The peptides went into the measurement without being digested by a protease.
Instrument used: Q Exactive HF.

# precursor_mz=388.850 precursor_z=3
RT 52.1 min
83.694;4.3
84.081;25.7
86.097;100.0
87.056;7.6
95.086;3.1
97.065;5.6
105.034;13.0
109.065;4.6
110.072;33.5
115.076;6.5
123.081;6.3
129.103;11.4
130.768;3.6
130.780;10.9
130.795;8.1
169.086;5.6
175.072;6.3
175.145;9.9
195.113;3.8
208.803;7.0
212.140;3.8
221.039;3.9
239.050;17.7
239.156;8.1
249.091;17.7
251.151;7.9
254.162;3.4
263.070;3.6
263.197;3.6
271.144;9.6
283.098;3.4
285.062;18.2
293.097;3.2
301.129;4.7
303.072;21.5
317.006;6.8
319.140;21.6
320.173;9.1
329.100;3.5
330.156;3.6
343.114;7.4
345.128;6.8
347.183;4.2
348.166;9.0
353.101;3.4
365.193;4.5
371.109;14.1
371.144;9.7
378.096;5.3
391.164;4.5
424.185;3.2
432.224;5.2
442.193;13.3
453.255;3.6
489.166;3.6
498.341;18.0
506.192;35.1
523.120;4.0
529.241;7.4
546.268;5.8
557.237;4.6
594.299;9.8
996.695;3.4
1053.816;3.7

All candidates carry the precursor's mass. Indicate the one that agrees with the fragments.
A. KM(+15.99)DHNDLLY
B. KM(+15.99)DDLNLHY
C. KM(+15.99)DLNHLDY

B
The b and y ions that match come to 1 for A, 5 for B and 1 for C.

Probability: 0.99
Fragment annotation: 86.097 -> imm L/I, 506.192 -> b4, 110.072 -> imm H, 84.081 -> imm K-NH3, 319.140 -> y2, 442.193 -> b4-CH4SO, 87.056 -> imm N, 529.241 -> y4-NH3, 546.268 -> y4, 378.096 -> int(M(+15.99)DD), 432.224 -> y3, 301.129 -> y2-H2O, 391.164 -> b3, 365.193 -> int(NLH), 212.140 -> b2-CH4SO, 489.166 -> b4-NH3